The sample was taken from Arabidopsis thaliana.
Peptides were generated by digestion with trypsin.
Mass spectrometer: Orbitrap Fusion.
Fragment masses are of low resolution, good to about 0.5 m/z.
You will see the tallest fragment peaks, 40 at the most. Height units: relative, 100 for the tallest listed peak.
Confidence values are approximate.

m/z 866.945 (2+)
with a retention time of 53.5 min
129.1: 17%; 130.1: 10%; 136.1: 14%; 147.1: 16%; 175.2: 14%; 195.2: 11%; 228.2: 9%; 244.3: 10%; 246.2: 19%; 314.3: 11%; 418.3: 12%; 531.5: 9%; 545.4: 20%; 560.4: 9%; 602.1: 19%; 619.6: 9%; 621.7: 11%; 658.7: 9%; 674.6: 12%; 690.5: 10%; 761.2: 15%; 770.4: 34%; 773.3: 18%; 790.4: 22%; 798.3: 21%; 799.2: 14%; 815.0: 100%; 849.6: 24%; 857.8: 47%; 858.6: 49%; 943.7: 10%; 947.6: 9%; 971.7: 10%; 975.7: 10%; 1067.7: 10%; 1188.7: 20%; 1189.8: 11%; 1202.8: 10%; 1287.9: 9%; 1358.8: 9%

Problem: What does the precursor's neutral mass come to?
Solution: 1731.875 Da, from (m/z − 1.00728) × 2.

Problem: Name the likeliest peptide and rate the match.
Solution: HGHNVAEVMNLIGDVK - very strong, 99%

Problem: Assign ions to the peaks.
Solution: 129.1 -> y1-H2O, 147.1 -> y1, 195.2 -> b2, 228.2 -> y2-H2O, 246.2 -> y2, 314.3 -> b3-H2O, 418.3 -> y4, 531.5 -> y5, 545.4 -> b5, 602.1 -> b11++, 658.7 -> b12++, 761.2 -> y14-H2O++, 770.4 -> y14++, 798.3 -> y15++, 857.8 -> parent-H2O++, 975.7 -> b9, 1188.7 -> y11, 1189.8 -> y11 M+1, 1202.8 -> b11, 1287.9 -> y12

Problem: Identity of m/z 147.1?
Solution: The ion y1 accounts for m/z 147.1: the last residue (K), charge 1+.

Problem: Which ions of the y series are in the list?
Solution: y1, y2, y4, y5, y11, y12, y14 and y15.

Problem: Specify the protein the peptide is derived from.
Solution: Ribose-phosphate pyrophosphokinase 5, chloroplastic (PRS5, O64888), residues 272 to 287 (not unique: other genes encoding it, 3).